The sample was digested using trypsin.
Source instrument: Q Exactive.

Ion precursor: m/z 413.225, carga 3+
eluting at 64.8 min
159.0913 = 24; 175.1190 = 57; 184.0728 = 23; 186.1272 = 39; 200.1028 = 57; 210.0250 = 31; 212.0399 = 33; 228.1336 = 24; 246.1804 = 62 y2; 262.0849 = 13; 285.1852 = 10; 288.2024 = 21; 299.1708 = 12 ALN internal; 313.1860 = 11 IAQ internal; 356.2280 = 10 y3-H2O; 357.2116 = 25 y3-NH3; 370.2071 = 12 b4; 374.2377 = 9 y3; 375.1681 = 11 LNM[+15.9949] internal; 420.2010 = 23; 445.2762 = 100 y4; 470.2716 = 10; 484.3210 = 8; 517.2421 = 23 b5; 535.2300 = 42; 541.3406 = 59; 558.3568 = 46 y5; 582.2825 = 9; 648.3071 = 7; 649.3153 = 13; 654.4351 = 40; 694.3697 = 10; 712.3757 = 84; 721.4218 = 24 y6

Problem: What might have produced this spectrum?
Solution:
* AALNM[+15.9949]YIAQVK (prob. 99%)

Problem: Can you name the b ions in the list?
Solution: b4 and b5.

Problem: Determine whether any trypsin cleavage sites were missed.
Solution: Zero missed sites.